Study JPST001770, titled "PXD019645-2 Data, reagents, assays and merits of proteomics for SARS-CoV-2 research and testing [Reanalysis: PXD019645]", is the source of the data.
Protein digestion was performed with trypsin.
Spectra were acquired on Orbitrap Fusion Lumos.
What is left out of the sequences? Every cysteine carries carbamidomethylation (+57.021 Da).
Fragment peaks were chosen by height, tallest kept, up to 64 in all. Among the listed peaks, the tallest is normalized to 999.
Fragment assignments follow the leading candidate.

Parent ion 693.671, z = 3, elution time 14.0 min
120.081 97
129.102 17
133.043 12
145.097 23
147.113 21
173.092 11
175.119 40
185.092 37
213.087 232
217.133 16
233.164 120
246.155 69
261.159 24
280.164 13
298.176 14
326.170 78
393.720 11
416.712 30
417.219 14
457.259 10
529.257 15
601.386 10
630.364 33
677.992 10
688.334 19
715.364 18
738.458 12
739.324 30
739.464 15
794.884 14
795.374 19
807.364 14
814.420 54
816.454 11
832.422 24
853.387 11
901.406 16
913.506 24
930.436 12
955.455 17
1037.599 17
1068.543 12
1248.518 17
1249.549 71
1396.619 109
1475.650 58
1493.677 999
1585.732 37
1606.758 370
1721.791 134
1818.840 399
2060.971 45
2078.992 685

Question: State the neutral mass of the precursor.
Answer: Neutral mass: 2077.991 Da; formula: (m/z − 1.00728) × 3.

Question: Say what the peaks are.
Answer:
m/z 175.119: y1 +R
m/z 246.155: y2 +A
m/z 630.364: y5 +RVE
m/z 832.422: y7 +SD
m/z 416.712: y7++
m/z 1249.549: y11
m/z 1396.619: y12 +F
m/z 1493.677: y13 +P
m/z 1606.758: y14 +L
m/z 1721.791: y15 +D
m/z 1818.840: y16 +P
m/z 261.159: b2 +LF
m/z 814.420: y7-H2O
m/z 930.436: y8-NH3
m/z 1475.650: y13-H2O
m/z 794.884: y14-H2O++
m/z 795.374: y14-NH3++
m/z 901.406: y16-NH3++
m/z 233.164: a2
m/z 2078.992: prec
m/z 185.092: int PD-CO
m/z 213.087: int PD
m/z 326.170: int PDL
m/z 120.081: imm(F)

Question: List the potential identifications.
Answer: {"LFPDLPFGNMDSDRVEAR": 0.99}

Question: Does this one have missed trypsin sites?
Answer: 1 skipped, after R14.

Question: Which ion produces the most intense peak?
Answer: The peak at m/z 1493.677 is assigned to y13, which represents the last 13 residues (PFGNMDSDRVEAR), charge 1+.

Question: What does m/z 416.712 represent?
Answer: The peak at m/z 416.712 belongs to y7++, i.e. the last 7 residues (SDRVEAR), charge 2+.